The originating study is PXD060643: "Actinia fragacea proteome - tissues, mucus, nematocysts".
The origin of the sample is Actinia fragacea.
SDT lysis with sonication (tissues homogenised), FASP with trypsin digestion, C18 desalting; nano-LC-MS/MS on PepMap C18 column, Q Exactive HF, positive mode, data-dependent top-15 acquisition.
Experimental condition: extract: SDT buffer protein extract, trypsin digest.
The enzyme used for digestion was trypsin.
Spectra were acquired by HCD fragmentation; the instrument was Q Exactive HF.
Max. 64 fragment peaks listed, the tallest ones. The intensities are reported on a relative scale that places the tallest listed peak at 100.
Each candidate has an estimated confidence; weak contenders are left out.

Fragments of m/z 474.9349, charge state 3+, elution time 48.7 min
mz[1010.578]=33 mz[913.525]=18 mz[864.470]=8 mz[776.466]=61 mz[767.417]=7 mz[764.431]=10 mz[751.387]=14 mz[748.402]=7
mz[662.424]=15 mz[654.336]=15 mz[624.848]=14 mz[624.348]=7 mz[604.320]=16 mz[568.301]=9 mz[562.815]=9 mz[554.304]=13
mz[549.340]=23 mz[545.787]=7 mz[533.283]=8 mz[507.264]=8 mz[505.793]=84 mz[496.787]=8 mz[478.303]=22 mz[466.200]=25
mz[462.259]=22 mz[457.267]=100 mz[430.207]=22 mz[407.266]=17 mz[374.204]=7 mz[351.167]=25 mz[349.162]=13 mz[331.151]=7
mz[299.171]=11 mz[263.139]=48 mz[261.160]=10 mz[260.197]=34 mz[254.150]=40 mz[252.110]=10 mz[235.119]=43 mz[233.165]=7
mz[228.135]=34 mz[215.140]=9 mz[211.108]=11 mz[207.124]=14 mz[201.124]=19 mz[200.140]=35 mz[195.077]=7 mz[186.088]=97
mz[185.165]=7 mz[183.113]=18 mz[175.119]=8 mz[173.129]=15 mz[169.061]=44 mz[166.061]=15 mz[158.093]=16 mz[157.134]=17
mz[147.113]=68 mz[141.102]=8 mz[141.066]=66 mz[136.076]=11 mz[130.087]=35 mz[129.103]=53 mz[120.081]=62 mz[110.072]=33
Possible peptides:
1. ANINPHNLAAFLK, 0.99
Elemental formula: C65H103N19O17
Theoretical neutral mass: 1421.7779 Da
Protein match: Uncharacterized protein ZK1073.1-like (LOC116302426, A0A6P8IKT5)
Observed mass: 1421.783 Da
Order not shown by the fragments: A1-N2
Labelled peaks:
  147.11 y1
  260.20 y2
  407.27 y3
  478.30 y4
  549.34 y5
  662.42 y6
  776.47 y7
  913.53 y8
  457.27 y8^2
  1010.58 y9
  505.79 y9^2
  562.82 y10^2
  186.09 b2
  299.17 b3
  129.10 y1-H2O
  130.09 y1-NH3
  554.30 y10-NH3^2
  169.06 b2-NH3
  158.09 a2
  200.14 internal NI-CO
  207.12 internal PH-CO
  228.14 internal NI
  233.17 internal FL-CO
  235.12 internal PH
  252.11 internal HN
  261.16 internal FL
  349.16 internal NPH
  533.28 internal PHNLA
  604.32 internal PHNLAA
  110.07 imm H
  120.08 imm F